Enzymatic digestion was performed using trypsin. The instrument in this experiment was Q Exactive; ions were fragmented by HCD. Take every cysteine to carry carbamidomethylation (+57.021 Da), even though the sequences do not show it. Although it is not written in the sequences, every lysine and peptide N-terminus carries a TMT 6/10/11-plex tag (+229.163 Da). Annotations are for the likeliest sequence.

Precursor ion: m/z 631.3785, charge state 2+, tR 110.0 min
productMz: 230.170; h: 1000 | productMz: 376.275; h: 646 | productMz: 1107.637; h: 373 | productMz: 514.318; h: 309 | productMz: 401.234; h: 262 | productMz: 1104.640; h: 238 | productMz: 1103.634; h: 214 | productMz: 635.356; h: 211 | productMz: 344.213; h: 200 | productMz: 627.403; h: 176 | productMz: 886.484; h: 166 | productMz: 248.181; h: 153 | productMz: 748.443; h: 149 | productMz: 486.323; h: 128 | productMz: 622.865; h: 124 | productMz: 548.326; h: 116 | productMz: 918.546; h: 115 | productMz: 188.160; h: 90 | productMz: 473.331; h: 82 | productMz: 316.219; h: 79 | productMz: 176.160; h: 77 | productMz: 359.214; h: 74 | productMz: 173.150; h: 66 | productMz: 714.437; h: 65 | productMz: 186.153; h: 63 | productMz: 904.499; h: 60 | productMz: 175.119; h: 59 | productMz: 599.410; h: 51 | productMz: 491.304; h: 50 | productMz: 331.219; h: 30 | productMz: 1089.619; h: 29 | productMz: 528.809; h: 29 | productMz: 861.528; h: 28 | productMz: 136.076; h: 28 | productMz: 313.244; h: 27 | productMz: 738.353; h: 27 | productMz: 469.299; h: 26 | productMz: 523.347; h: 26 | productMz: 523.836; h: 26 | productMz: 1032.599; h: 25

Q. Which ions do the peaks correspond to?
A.
376.275,y1 +K
491.304,y2 +D
548.326,y3 +G
635.356,y4 +S
748.443,y5 +L
861.528,y6 +L
918.546,y7 +G
344.213,b1 +N
401.234,b2 +G
514.318,b3 +L
627.403,b4 +L
714.437,b5 +S
886.484,b7 +GD
316.219,a1
486.323,a3
599.410,a4
622.865,parent-NH3 2+
230.170,tag ion

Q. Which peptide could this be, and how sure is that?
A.
1) NGLLSGDK, near certain